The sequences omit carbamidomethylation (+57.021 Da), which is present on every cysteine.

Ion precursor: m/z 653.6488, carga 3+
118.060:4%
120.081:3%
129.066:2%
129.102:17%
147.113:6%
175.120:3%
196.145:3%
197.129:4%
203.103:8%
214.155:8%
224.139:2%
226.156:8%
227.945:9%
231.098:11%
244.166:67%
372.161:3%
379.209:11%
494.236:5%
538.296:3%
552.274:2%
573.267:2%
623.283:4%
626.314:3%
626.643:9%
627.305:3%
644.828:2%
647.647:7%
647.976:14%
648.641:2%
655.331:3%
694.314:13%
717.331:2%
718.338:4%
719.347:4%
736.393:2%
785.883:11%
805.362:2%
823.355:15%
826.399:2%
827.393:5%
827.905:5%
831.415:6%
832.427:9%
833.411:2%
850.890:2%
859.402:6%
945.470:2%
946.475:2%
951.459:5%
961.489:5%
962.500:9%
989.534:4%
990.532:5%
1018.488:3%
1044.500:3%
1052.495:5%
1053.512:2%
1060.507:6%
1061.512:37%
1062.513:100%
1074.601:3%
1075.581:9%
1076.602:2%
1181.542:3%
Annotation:
y1 +R	175.120
y3 +GF	379.209
y4 +D	494.236
y5 +E	623.283
y6 +A	694.314
y7 +E	823.355
y8 +K	951.459
y9 +T	1052.495
y10 +E	1181.542
y11^2 +K	655.331
y14^2 +GGF	785.883
y15^2 +M[Oxidation]	859.402
y15^3	573.267
y7-H2O	805.362
y15-NH3^2	850.890
b2-H2O	224.139
b3-NH3	372.161
a2	214.155
parent-H2O^3	647.647
parent-NH3^3	647.976
immonium F	120.081
Candidates: {"QIM[Oxidation]GGFKETKEAEDGFR": "99%"}
Modifications: oxidation on M3 | Precursor error: +2.1 ppm | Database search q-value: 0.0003 | Order not shown by the fragments: Q1-I2, G4-F6, G15-F16

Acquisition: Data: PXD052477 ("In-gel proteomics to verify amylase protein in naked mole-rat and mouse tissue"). The study's record names Mus musculus and Heterocephalus glaber. The digestion used trypsin. Fragmentation by HCD; spectra measured on Orbitrap Exploris 480.